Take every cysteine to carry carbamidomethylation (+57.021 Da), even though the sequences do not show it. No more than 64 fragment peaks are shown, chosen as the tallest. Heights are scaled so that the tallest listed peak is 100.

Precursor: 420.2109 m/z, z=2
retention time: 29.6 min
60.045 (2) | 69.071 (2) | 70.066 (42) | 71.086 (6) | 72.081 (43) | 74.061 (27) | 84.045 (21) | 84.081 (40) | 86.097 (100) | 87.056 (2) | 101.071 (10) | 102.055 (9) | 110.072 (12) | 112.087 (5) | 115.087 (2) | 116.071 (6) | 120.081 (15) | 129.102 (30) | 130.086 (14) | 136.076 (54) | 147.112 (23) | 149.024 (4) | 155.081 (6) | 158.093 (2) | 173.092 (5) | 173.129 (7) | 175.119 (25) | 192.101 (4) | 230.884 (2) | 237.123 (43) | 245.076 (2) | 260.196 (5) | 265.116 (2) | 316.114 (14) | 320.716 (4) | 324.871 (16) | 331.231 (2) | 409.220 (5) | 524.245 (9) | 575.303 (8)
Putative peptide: TYEDAIK
Confidence in the match: 0.98
Share of listed intensity explained: 63%; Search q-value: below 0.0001; Observed mass: 838.407 Da
Annotated peaks: 74.061 -> a1; 84.045 -> imm(E-H2O); 84.081 -> imm(K-NH3); 86.097 -> imm(L/I); 102.055 -> imm(E); 129.102 -> y1-H2O; 130.086 -> y1-NH3; 136.076 -> imm(Y); 147.112 -> y1; 237.123 -> a2; 245.076 -> int. ED; 260.196 -> y2; 265.116 -> b2; 316.114 -> int. EDA; 331.231 -> y3; 575.303 -> y5

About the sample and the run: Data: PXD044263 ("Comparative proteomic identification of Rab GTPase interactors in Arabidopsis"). The sample was sourced from Arabidopsis thaliana. Proteolytic enzyme: trypsin. Which instrument? Q Exactive.